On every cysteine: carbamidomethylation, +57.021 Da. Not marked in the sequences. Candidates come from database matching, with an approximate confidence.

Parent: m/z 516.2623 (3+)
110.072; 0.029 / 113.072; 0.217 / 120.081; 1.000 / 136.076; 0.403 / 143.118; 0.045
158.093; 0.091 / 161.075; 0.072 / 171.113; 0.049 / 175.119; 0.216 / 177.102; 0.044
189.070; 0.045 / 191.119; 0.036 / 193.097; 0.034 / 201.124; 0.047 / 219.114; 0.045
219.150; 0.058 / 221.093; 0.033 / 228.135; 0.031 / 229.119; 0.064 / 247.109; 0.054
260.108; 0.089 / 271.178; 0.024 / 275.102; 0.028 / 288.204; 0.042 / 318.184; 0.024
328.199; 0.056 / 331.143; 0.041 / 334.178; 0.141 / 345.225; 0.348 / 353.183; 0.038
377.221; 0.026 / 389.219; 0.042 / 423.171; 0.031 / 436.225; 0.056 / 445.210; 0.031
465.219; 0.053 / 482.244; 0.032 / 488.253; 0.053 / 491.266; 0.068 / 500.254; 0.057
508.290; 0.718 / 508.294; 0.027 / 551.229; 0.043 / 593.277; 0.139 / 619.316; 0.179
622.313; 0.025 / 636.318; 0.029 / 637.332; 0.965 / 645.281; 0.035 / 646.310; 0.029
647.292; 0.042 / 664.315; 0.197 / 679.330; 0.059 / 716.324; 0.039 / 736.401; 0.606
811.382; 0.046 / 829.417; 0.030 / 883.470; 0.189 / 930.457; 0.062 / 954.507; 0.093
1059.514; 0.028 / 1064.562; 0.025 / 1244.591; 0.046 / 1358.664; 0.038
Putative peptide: LGYMQAFVEYGIR
Confidence: almost certain, 99%
Runners-up: none close
Mods: none
Theoretical neutral mass: 1545.7650 Da
Error: +0.1 ppm
Share of listed intensity explained: 83%
Cleavages seen: 11 of 12
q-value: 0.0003
Measured neutral mass: 1545.765 Da
Assignments:
120.081,immonium F
637.332,y_5
508.290,y_4
736.401,y_6
136.076,immonium Y
345.225,y_3
175.119,y_1
664.315,b_6
883.470,y_7
619.316,y_5-H2O
334.178,b_3
593.277,b_5
954.507,y_8
158.093,y_1-NH3
260.108,int(MQ)
491.266,y_4-NH3
229.119,int(VE)
328.199,y_3-NH3
465.219,b_4
171.113,b_2
201.124,int(VE-CO)
811.382,b_7
219.114,int(AF)
143.118,a_2
288.204,y_2
647.292,b_6-NH3
331.143,int(MQA)
1358.664,y_11-H2O
191.119,int(AF-CO)
193.097,int(GY-CO)
221.093,int(GY)
423.171,int(YMQ)
636.318,a_6
646.310,b_6-H2O
1064.562,y_9-H2O
271.178,y_2-NH3
318.184,int(AFV)

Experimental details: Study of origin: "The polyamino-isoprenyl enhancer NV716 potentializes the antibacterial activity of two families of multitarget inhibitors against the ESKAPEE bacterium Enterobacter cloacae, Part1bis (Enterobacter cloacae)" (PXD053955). organism=Enterobacter cloacae. Proteolysis: trypsin. Data acquired on Q Exactive Plus. Peaks come from MaxQuant's processed lists, in which most multiply charged fragments are given as 1+.